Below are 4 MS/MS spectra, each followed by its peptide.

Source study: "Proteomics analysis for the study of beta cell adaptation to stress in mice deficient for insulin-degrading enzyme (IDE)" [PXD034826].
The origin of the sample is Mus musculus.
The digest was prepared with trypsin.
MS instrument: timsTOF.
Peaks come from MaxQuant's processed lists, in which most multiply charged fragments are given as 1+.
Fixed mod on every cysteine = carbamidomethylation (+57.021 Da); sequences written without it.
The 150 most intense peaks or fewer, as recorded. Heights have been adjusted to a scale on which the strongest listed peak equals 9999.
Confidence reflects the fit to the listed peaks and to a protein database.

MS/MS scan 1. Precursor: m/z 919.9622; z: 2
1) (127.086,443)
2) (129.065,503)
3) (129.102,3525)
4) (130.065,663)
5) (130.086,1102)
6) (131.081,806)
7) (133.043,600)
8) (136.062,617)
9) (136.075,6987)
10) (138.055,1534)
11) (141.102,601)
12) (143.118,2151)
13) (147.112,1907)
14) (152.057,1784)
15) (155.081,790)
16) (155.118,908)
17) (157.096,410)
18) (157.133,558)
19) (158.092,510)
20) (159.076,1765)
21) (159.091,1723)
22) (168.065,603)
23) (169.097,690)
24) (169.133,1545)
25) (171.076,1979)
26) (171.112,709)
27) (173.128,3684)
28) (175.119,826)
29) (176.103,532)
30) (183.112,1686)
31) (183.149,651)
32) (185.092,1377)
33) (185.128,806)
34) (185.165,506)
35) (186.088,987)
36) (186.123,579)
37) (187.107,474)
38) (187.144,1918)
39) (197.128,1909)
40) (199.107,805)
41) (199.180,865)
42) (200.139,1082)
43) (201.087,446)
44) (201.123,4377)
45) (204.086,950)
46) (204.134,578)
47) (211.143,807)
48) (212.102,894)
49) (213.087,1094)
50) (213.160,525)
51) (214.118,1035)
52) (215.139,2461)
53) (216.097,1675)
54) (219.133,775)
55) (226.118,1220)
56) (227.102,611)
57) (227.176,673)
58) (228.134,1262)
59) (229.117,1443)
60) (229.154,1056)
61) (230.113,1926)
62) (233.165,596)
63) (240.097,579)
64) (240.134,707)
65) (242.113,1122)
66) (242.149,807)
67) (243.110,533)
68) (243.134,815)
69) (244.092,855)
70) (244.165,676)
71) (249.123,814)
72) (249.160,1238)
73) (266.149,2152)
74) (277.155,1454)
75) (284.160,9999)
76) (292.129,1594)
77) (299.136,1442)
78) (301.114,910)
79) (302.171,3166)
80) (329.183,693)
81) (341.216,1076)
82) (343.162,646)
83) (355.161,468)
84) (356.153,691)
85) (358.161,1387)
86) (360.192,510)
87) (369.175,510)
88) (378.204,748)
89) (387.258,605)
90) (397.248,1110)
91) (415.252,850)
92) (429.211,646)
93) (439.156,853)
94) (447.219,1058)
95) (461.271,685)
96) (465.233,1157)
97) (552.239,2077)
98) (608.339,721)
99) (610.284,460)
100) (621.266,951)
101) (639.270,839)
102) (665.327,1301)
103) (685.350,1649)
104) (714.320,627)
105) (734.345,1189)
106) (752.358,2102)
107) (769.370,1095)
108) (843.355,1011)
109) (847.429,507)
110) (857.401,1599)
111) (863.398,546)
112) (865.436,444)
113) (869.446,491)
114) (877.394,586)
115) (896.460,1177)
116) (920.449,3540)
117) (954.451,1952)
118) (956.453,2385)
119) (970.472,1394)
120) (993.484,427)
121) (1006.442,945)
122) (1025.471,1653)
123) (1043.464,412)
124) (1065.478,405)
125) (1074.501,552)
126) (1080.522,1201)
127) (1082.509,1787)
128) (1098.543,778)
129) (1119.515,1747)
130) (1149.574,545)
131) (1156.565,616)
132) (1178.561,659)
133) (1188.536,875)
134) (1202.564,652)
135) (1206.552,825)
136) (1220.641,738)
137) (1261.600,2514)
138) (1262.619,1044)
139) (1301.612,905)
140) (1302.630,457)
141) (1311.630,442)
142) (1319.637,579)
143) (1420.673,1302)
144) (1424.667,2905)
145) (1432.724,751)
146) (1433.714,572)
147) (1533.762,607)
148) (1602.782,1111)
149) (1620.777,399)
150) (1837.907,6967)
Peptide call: ISTLYYQLGDHELSLS
Reliability: high
Other candidates: none found
Modifications: none
Precursor mass error: +0.0 ppm
Share of listed intensity explained: 29%
Source protein: DnaJ homolog subfamily C member 3 (Dnajc3, Q91YW3)
Taxon: Mus musculus
Termini: one end was not made by the enzyme
Order taken from the database: I1-S2, G9-D10, H11-E12, L15-S16
Explained peaks:
| m/z | ion |
|---|---|
| 284.160 | b(3)-18 |
| 136.075 | imm(Y) |
| 201.123 | b(2) |
| 173.128 | a(2) |
| 302.171 | b(3) |
| 1424.667 | y(12) |
| 1261.600 | y(11) |
| 183.112 | b(2)-18 |
| 685.350 | y(6) |
| 857.401 | y(8) |
| 970.472 | y(9) |
| 1420.673 | b(12) |
| 1080.522 | y(10)-18 |
| 465.233 | internal STLY |
| 1602.782 | b(14)-18 |
| 397.248 | b(4)-18 |
| 769.370 | y(13)^2+ |
| 439.156 | internal GDHE |
| 415.252 | b(4) |
| 1098.543 | y(10) |
| 219.133 | y(2) |
| 378.204 | internal TLY |
| 1533.762 | b(13) |
| 387.258 | a(4) |
| 360.192 | internal TLY-18 |
| 869.446 | b(7) |
| 1620.777 | b(14) |

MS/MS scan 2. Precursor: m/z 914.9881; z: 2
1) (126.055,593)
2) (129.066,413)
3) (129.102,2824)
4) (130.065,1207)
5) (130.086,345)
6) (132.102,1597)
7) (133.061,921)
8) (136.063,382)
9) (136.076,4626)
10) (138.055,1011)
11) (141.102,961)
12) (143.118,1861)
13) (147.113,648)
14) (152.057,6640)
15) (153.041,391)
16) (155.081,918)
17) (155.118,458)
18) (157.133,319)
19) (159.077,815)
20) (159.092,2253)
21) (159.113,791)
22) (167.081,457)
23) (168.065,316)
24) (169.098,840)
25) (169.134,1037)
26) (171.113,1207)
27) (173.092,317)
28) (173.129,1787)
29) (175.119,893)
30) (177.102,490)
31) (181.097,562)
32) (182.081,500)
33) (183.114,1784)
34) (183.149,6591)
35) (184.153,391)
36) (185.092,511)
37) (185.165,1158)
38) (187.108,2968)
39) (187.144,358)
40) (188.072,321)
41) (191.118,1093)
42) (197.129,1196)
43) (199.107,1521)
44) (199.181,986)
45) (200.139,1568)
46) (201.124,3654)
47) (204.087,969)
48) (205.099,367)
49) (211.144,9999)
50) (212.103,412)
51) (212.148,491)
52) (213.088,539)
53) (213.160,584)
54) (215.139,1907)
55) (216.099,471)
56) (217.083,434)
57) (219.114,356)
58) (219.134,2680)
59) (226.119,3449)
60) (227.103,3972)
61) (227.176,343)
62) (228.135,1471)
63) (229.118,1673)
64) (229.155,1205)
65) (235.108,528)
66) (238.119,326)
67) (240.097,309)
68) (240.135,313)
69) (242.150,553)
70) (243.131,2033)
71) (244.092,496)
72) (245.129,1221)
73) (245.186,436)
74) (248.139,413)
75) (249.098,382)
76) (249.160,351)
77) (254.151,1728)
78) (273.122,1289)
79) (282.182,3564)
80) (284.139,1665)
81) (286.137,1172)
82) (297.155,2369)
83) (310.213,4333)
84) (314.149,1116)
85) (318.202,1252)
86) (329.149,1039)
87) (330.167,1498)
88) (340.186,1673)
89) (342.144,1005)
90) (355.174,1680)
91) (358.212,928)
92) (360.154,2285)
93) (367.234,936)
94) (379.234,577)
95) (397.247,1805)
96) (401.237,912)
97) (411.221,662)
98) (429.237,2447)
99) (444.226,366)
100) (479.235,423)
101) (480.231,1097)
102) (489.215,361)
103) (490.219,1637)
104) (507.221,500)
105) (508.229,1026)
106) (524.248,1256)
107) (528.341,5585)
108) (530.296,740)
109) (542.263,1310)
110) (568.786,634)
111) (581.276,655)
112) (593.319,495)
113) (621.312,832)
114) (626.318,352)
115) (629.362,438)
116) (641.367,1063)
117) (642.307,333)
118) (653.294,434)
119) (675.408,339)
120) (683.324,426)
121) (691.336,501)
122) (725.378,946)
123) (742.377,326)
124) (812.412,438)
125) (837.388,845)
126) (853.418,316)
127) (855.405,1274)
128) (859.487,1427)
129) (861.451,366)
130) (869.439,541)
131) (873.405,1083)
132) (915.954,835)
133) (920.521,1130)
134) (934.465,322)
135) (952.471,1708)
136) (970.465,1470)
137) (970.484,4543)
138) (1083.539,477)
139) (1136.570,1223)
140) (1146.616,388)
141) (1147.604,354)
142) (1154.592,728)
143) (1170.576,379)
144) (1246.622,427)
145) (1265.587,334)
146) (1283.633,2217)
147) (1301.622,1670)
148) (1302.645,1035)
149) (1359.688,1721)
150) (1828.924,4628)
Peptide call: VTVEPQASGTPSFPLVSL
Reliability: high
Other candidates: none found
Modifications: none
Precursor mass error: -0.1 ppm
Share of listed intensity explained: 28%
Source protein: Mannosyl-oligosaccharide glucosidase (Mogs, Q80UM7)
Taxon: Mus musculus
Termini: one end was not made by the enzyme
Order taken from the database: V1-T2, V3-E4, P5-A7, P11-S12, P14-L15
Explained peaks:
| m/z | ion |
|---|---|
| 528.341 | y(5) |
| 970.484 | b(10) |
| 310.213 | internal PLV |
| 201.124 | b(2) |
| 282.182 | b(3)-18 |
| 219.134 | y(2) |
| 429.237 | b(4) |
| 297.155 | internal PQA |
| 1283.633 | b(13)-18 |
| 397.247 | internal PLVS |
| 173.129 | a(2) |
| 183.114 | b(2)-18 |
| 952.471 | b(10)-18 |
| 1301.622 | b(13) |
| 132.102 | y(1) |
| 330.167 | internal TVE |
| 859.487 | y(8) |
| 318.202 | y(3) |
| 1136.570 | b(12)-18 |
| 641.367 | internal PSFPLV |
| 725.378 | b(7) |
| 358.212 | internal FPL |
| 401.237 | a(4) |
| 411.221 | b(4)-18 |
| 869.439 | b(9) |
| 216.099 | internal ASG |
| 812.412 | b(8) |
| 675.408 | y(6) |

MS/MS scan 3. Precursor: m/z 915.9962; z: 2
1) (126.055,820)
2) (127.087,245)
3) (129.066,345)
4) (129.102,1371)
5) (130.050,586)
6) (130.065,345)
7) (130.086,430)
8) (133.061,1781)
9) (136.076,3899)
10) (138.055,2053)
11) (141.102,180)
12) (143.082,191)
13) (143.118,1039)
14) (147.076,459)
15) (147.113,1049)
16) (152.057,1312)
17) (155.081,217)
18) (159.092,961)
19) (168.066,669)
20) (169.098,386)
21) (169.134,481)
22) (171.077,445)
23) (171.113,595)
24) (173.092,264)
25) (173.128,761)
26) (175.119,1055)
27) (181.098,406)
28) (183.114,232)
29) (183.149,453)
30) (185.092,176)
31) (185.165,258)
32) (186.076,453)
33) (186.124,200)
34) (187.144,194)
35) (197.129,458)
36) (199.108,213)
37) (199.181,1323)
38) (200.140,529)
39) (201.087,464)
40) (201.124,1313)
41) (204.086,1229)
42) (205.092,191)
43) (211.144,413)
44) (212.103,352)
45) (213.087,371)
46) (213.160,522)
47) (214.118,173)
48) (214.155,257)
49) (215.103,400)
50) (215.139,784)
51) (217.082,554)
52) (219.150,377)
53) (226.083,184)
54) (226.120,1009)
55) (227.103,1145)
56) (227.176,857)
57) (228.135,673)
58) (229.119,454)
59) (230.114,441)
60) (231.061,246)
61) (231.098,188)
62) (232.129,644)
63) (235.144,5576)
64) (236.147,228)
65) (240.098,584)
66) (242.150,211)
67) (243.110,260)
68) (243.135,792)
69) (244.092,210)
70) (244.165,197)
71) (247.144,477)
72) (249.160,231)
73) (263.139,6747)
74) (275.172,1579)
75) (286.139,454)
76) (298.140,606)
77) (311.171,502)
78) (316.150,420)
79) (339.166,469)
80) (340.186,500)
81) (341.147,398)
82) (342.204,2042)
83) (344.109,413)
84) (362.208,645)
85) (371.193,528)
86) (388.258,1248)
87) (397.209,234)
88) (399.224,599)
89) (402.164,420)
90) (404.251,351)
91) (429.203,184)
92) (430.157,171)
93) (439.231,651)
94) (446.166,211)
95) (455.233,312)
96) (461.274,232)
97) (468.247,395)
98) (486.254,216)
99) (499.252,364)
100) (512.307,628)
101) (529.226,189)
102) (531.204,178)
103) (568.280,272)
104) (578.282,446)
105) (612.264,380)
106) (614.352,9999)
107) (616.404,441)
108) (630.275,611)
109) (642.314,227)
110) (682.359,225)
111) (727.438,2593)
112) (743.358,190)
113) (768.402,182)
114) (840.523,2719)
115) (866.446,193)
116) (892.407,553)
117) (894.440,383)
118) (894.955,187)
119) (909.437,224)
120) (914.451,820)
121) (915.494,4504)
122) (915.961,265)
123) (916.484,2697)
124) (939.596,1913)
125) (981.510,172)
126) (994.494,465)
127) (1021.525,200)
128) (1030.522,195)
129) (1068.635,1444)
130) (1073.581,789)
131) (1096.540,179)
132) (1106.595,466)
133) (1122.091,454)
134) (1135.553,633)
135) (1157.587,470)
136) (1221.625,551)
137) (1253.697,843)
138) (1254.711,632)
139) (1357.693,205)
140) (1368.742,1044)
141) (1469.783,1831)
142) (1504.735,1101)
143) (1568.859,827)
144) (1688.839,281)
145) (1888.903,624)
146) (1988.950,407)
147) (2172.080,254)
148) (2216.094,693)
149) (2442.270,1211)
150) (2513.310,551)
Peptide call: YVVTDGQEVLLPEIGAK
Reliability: high
Other candidates: none found
Modifications: none
Precursor mass error: +0.2 ppm
Share of listed intensity explained: 54%
Source protein: Mannosyl-oligosaccharide glucosidase (Mogs, Q80UM7)
Taxon: Mus musculus
Termini: one end was not made by the enzyme
Order taken from the database: Y1-V2, G6-Q7, P12-E13, G15-A16
Explained peaks:
| m/z | ion |
|---|---|
| 614.352 | y(6) |
| 263.139 | b(2) |
| 235.144 | a(2) |
| 136.076 | imm(Y) |
| 840.523 | y(8) |
| 727.438 | y(7) |
| 342.204 | internal EVL |
| 939.596 | y(9) |
| 1469.783 | y(14) |
| 275.172 | y(3) |
| 1068.635 | y(10) |
| 129.102 | y(1)-18 |
| 199.181 | internal LL-28 |
| 201.124 | y(2)-17 |
| 388.258 | y(4) |
| 227.103 | internal PE |
| 147.113 | y(1) |
| 1368.742 | y(13) |
| 143.118 | internal IG-28 |
| 227.176 | internal LL |
| 1568.859 | y(15) |
| 243.135 | internal EI |
| 215.139 | internal EI-28 |
| 362.208 | b(3) |
| 298.140 | internal VTD-18 |
| 171.113 | internal IG |
| 217.082 | internal TD |
| 892.407 | b(8) |
| 200.140 | y(2)-18 |
| 371.193 | internal EIGA |
| 213.160 | internal VL |
| 340.186 | internal LPE |
| 229.119 | internal EV |
| 183.149 | internal LP-28 |
| 578.282 | b(5) |
| 130.086 | y(1)-17 |
| 402.164 | internal TDGQ |
| 316.150 | internal VTD |
| 211.144 | internal LP |
| 468.247 | internal PEIGA |
| 129.066 | internal GA |
| 185.165 | internal VL-28 |
| 397.209 | internal PEIG |
| 236.147 | a(2) M+1 |
| 199.108 | internal PE-28 |
| 242.150 | internal IGA |
| 430.157 | internal DGQE |

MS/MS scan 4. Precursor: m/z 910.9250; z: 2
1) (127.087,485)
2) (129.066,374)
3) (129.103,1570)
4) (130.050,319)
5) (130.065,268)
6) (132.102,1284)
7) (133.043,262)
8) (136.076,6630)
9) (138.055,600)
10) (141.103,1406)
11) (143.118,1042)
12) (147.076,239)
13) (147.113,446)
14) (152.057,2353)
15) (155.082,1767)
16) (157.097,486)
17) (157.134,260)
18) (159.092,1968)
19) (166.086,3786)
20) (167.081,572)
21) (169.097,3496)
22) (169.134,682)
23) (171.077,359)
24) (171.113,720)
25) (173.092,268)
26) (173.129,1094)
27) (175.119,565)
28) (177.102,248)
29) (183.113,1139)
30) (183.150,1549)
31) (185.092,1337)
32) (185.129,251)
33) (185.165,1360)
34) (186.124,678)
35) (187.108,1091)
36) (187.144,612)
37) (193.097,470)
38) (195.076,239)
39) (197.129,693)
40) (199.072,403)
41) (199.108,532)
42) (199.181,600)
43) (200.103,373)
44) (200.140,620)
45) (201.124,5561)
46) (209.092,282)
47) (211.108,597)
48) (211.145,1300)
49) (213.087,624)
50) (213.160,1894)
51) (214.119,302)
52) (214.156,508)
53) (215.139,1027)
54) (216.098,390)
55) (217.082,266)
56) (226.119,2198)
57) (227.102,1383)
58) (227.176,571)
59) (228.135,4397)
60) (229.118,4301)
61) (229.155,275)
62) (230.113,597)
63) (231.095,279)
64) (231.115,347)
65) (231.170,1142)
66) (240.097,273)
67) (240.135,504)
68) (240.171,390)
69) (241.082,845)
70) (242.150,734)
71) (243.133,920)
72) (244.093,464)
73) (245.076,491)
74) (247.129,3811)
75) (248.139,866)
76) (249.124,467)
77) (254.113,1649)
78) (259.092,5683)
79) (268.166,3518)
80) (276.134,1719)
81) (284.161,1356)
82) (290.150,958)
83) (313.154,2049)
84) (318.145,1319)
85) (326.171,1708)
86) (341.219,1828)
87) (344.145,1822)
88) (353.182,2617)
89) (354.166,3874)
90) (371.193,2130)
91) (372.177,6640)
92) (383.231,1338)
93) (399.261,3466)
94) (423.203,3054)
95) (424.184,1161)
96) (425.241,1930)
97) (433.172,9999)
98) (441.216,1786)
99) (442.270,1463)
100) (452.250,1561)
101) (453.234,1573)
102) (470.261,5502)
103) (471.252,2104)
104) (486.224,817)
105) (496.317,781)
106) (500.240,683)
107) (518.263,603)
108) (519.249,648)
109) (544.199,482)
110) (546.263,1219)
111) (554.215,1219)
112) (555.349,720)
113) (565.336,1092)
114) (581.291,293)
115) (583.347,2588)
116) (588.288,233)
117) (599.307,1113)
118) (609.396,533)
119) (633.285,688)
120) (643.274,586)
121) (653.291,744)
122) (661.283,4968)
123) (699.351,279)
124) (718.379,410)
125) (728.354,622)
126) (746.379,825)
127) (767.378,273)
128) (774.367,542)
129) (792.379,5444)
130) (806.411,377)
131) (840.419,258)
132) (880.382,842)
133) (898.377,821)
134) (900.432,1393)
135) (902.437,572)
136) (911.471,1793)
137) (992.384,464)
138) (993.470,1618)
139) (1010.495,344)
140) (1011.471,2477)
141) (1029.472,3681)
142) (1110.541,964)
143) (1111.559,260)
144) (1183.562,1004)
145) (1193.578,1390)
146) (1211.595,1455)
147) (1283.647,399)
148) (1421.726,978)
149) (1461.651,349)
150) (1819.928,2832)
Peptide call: SPSVVISDDEPGYDLDL
Reliability: high
Other candidates: none found
Modifications: none
Precursor mass error: -0.5 ppm
Share of listed intensity explained: 37%
Source protein: Hypoxanthine-guanine phosphoribosyltransferase (Hprt1, P00493)
Taxon: Mus musculus
Termini: one end was not made by the enzyme
Order taken from the database: S1-P2, S3-V4, S7-D9, P11-D14
Explained peaks:
| m/z | ion |
|---|---|
| 433.172 | internal PGYD |
| 136.076 | imm(Y) |
| 470.261 | b(5) |
| 792.379 | y(7) |
| 661.283 | internal PGYDLD |
| 229.118 | y(2)-18 |
| 247.129 | y(2) |
| 1029.472 | b(10) |
| 399.261 | internal SVVI |
| 353.182 | b(4)-18 |
| 583.347 | b(6) |
| 1011.471 | b(10)-18 |
| 371.193 | b(4) |
| 344.145 | internal DLD |
| 254.113 | b(3)-18 |
| 452.250 | b(5)-18 |
| 442.270 | a(5) |
| 900.432 | b(9) |
| 284.161 | internal PSV |
| 383.231 | internal PSVV |
| 185.092 | b(2) |
| 318.145 | internal PGY |
| 132.102 | y(1) |
| 565.336 | b(6)-18 |
| 496.317 | internal PSVVI |
| 555.349 | a(6) |
| 167.081 | b(2)-18 |
| 774.367 | y(7)-18 |
| 157.097 | a(2) |
| 1461.651 | b(14) |